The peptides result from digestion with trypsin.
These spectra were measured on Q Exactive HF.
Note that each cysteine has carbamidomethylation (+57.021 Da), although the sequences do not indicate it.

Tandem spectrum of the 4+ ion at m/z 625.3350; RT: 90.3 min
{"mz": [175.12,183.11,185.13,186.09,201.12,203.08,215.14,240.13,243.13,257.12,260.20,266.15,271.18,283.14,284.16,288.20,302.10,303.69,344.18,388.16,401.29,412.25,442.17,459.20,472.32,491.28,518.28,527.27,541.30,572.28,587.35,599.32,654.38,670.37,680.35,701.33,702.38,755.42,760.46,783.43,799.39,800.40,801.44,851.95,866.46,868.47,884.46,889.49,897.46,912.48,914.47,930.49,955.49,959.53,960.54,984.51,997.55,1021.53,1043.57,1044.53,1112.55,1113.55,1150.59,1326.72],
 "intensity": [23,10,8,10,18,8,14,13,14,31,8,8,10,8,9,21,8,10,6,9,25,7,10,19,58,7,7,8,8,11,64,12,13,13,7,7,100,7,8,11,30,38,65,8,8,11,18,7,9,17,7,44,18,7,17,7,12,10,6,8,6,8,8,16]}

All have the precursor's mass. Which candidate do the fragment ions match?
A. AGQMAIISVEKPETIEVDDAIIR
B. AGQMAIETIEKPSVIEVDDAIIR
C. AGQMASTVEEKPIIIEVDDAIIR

B, which is AGQMAIETIEKPSVIEVDDAIIR. Ion types: b and y; matched: 13 for A, 15 for B and 12 for C.

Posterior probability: 0.99
Peak annotations:
175.12 y1
185.13 int. AI
186.09 int. GQ
203.08 int. MA
215.14 int. TI
243.13 int. IE
257.12 b3
266.15 int. PSV-H2O
271.18 y2-NH3
284.16 int. PSV
288.20 y2
302.10 int. DDA
344.18 int. IET
388.16 b4
401.29 y3
412.25 int. KPSV
442.17 b5-NH3
459.20 b5
472.32 y4
572.28 b6
587.35 y5
701.33 b7
702.38 y6
801.44 y7
897.46 b9-H2O
912.48 y8-H2O
930.49 y8
1043.57 y9
1326.72 y12